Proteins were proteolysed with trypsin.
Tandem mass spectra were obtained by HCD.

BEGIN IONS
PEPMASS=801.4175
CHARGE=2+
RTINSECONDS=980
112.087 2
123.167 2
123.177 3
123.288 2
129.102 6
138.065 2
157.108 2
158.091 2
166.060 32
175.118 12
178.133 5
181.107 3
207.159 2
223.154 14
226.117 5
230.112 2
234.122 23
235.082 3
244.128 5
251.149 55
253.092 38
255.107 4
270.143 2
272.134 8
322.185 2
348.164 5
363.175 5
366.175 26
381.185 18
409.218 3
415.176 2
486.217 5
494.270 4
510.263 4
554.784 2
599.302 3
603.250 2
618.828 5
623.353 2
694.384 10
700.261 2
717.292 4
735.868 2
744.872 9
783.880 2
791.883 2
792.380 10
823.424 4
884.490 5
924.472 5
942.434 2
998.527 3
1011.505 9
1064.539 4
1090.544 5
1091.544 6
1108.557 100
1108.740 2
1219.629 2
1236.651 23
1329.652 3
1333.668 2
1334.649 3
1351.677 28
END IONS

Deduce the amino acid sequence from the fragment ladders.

The neutral mass is 1600.820 Da for the 2+ precursor at m/z 801.4175.

For the y series, read from the C-terminus and start from water plus a proton (19.018):
y1 175.118: +156.100 = R
y2 322.185: +147.067 = F
y3 409.218: +87.033 = S
y4 510.263: +101.045 = T
y5 623.353: +113.090 = L/I
y6 694.384: +71.031 = A
y7 823.424: +129.040 = E
y8 924.472: +101.048 = T
y9 1011.505: +87.033 = S
y10 1108.557: +97.052 = P
y11 1236.651: +128.094 = K
y12 1351.677: +115.026 = D
Last y ion to whole peptide (MH+): 250.15 = maybe H + L/I; order not shown

From a start of one proton (1.007), the b ions read from the N-terminal end:
b2 251.149: +250.142 = maybe H + L/I; order not shown
b3 366.175: +115.026 = D
b4 494.270: +128.095 = K

Together the steps give (250.142 Da)DKPSTEALTSFR, with each open stretch written as its mass. I and L are not distinguished.

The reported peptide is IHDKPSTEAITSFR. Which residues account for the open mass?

250.142: IH, 250.143 by calculation
Calculated mass 1600.821 Da; observed 1600.820 Da.

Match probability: 99%
Assignments:
ion	m/z
Imm-R-NH3	112.09
y1-H2O	157.11
y1-NH3	158.09
y1	175.12
a2	223.15
int DK	244.13
b2	251.15
int HD	253.09
y2	322.19
b3-H2O	348.16
b3	366.18
int HDK	381.19
y3	409.22
int PSTE	415.18
int PSTEA	486.22
b4	494.27
y4	510.26
y10²⁺	554.78
int PSTEAI	599.30
y11²⁺	618.83
y5	623.35
y6	694.38
y13-H2O²⁺	735.87
y13²⁺	744.87
y7	823.42
y8	924.47
y9	1011.51
y10-H2O	1090.54
y10-H2O M+1	1091.54
y10	1108.56
y11-NH3	1219.63
y11	1236.65
y12-H2O	1333.67
y12-NH3	1334.65
y12	1351.68